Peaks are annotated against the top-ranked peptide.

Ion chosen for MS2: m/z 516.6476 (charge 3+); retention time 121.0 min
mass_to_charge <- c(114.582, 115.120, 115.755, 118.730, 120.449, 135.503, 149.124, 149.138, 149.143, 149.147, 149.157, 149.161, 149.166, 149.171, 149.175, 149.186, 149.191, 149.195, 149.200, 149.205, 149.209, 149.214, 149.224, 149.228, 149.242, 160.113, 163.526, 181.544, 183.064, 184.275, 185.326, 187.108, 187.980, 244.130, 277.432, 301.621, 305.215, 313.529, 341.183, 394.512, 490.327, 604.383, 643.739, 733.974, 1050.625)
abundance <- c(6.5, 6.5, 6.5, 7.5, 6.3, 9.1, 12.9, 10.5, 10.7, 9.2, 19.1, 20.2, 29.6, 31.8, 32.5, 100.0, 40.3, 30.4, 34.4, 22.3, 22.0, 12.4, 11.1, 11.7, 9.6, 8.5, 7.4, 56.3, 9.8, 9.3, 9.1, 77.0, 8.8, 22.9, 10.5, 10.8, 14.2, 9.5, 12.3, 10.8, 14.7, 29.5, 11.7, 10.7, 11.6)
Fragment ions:
y2	187.108
y3	244.130
y4	341.183
b3 2+	490.327
b5 2+	604.383
whole tag	305.215
Best hit: (tmtpro)-LK(tmtpro)ELDPGPA (confidence 0.95)
Modifications: a TMTpro tag on the N-terminus and a TMTpro tag on K2
Formula: C58[13C]14H120N12[15N]4O20
Monoisotopic mass: 1546.9216 Da
Matched intensity: 20%
Bond coverage: 4 of 8
Neutral mass: 1546.921 Da

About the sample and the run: Derived from Mus musculus. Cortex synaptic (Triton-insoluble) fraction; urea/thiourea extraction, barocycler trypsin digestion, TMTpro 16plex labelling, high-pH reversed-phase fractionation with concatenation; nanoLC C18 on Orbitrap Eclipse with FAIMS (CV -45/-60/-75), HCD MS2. Sample details: strain: Ts65Dn x B6C3F1 offspring; material: cerebral cortex synaptic fraction; extract: Triton-insoluble synaptic fraction. Proteins were digested with trypsin.